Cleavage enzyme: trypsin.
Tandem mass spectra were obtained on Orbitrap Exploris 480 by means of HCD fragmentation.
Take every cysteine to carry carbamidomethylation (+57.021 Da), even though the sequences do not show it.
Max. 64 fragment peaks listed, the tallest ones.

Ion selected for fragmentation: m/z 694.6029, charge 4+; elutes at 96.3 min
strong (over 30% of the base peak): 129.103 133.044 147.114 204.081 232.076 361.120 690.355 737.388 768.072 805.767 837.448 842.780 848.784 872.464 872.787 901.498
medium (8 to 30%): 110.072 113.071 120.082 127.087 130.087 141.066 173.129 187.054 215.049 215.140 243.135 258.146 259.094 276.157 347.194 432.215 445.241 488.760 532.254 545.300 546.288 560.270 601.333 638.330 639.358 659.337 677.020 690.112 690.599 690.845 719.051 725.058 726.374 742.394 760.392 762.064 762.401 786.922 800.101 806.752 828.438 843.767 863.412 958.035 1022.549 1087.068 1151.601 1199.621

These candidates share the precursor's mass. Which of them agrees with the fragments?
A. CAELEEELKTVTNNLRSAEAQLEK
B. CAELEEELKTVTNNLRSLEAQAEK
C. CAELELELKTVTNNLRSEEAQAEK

Answer: B, CAELEEELKTVTNNLRSLEAQAEK. Totals of matched b and y ions: 18 for A, 20 for B and 13 for C.

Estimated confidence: 0.99
Marked peaks: y1-H2O 129.103, y1-NH3 130.087, a1 133.044, y1 147.114, a2 204.081, int EL-CO 215.140, b2 232.076, int EL 243.135, y2-H2O 258.146, int EE 259.094, y2 276.157, y3 347.194, b3 361.120, y5 546.288, y16^3 601.333, prec-NH3^4 690.355, y19^3 725.058, y13^2 737.388, y20^3 768.072, y14^2 786.922, y21^3 805.767, y15-H2O^2 828.438, y15^2 837.448, y22^3 848.784, y23^3 872.464, y16^2 901.498, y17^2 958.035, y18^2 1022.549, y19^2 1087.068, y20^2 1151.601, y21-NH3^2 1199.621